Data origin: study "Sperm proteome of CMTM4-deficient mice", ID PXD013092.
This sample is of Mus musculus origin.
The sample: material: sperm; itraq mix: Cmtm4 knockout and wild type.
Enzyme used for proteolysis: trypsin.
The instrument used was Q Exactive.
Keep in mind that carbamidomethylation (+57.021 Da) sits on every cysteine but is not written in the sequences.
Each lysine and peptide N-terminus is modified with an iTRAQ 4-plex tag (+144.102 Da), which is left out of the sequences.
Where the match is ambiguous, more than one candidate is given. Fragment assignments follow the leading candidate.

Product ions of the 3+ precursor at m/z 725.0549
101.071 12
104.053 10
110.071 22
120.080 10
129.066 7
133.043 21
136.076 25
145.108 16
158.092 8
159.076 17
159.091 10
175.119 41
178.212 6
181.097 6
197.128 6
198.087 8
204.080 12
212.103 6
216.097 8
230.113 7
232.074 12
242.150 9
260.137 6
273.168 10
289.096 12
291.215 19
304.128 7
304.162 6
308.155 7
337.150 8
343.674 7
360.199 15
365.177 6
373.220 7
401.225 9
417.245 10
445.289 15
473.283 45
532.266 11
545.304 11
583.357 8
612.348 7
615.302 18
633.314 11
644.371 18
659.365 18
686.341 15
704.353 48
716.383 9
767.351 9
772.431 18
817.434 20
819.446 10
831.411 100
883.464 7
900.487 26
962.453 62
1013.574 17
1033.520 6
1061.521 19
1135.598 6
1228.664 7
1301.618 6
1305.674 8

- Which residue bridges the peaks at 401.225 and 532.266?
  Here the gap is 131.041, a match for methionine (M) with its residue mass of 131.040.

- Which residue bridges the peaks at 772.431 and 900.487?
  Gap 128.056: glutamine (Q), residue mass 128.059.

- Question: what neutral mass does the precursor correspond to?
  The expression (m/z − 1.00728) × 3 evaluates to 2172.143 Da.

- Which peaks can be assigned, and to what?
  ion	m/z
b5	704.35
y1	175.12
y7	900.49
b6	817.43
y6	772.43
b4-H2O	615.30
y5	644.37
y8	1013.57
cleaved tag	145.11
b5-H2O	686.34
Imm-Q	101.07
b4	633.31
y4	545.30
b3	532.27
Imm-M	104.05
y3	417.25
b1	273.17
b2	401.23
y1-NH3	158.09
y10	1228.66
y7-NH3	883.46
y2	304.16

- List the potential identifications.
  QQMTALQSQLQQVQLER [confident, 99%]